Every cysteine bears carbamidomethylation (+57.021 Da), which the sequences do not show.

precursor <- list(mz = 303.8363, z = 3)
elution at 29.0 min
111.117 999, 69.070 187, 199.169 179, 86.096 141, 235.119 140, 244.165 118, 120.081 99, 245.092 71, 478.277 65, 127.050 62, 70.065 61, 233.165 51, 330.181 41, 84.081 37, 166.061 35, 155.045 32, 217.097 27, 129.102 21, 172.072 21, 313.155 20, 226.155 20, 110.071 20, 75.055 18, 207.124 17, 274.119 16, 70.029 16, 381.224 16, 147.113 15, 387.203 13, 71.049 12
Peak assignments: [(147.113, "y1"), (244.165, "y2"), (381.224, "y3"), (478.277, "y4"), (172.072, "b2"), (129.102, "y1-H2O"), (226.155, "y2-H2O"), (155.045, "b2-NH3"), (70.065, "imm P"), (84.081, "imm K-NH3"), (86.096, "imm L/I"), (110.071, "imm H"), (120.081, "imm F")]
ID: GNFIPHPK 99%
PTMs: none; Molecular formula: C43H64N12O10; Calculated mass: 908.4868 Da; Mass error: +0.3 ppm; Intensity explained: 26%; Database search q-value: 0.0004; From protein: Fumarate reductase flavoprotein subunit (frdA, O06913); Species: Helicobacter pylori; Precursor neutral mass: 908.487 Da

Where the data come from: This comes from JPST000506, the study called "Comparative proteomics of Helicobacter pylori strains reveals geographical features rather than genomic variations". Sample details: organism: Helicobacter pylori. Cleaved with trypsin.